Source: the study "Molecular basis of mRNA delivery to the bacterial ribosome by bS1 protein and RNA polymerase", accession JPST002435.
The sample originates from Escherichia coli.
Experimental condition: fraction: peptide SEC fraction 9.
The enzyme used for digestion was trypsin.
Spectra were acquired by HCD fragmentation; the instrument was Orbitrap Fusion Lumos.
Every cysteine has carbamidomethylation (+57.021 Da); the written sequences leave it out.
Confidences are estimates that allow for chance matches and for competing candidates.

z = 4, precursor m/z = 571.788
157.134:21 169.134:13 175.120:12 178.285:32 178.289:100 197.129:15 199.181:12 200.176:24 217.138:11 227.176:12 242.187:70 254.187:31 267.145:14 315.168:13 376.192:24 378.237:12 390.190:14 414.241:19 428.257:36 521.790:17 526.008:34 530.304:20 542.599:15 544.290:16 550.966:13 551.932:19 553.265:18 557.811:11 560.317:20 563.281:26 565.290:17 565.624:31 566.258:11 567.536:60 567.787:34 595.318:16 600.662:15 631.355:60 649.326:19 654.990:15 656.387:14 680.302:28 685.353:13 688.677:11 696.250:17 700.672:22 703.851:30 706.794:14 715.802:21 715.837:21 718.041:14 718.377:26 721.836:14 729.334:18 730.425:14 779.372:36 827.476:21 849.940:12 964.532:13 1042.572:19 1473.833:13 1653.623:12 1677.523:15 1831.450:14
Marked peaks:
m/z 175.120: y1
m/z 530.304: y4
m/z 631.355: y5
m/z 730.425: y6
m/z 827.476: y7
m/z 414.241: y7++
m/z 964.532: y8
m/z 703.851: y11++
m/z 654.990: y16+++
m/z 700.672: y17+++
m/z 566.258: b5
m/z 680.302: b6
m/z 779.372: b7
m/z 390.190: b7++
m/z 729.334: b12++
m/z 551.932: b14+++
m/z 157.134: a2
m/z 567.536: p-NH3++++
m/z 567.787: p-NH3++++ M+1
Leading candidate: ALHDENVVW[Dioxidation]HSHPVTVQQR, 0.85
Chemical formula: C99H150N32O31 | Calculated mass: 2283.1145 Da | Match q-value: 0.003 | Protein: Adenylyl-sulfate kinase (cysC, P0A6J2) | Residues: 2-20 | Precursor neutral mass: 2283.123 Da